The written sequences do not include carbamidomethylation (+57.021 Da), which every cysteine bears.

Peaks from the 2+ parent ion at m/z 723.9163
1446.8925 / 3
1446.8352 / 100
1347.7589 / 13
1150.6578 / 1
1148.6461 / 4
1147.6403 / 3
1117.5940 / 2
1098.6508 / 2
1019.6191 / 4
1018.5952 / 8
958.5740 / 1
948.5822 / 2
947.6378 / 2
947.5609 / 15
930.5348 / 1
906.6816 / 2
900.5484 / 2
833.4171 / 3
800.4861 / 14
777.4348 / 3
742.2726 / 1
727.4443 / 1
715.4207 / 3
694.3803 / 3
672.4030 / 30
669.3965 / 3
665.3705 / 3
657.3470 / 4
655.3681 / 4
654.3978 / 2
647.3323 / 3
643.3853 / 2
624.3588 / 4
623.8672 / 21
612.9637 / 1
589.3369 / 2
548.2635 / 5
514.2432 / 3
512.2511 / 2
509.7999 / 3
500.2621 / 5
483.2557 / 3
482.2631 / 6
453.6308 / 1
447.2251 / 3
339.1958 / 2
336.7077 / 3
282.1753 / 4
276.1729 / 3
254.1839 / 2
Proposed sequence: VTVEAFKPLLSSR (99%)
Precursor error: -4.3 ppm | Explained intensity: 45% | Backbone bonds with an ion: 8 of 12 | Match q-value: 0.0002 | Observed mass: 1445.818 Da
Interpreted peaks:
  672.4030 y6
  623.8672 y11++
  947.5609 y8
  800.4861 y7
  1347.7589 y12
  1018.5952 y9
  482.2631 b5-H2O
  500.2621 b5
  655.3681 y6-NH3
  1148.6461 y10 M+1
  282.1753 b3-H2O
  509.7999 y9++
  665.3705 y12-H2O++
  647.3323 b6
  1147.6403 y10
  336.7077 y6++
  1098.6508 b10
  654.3978 y6-H2O
  930.5348 y8-NH3

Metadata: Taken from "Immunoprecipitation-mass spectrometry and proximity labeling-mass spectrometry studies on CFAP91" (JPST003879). The sample was sourced from Mus musculus. Experimental condition: method: nanoLC-MS/MS, timsTOF Pro. The protease used was trypsin.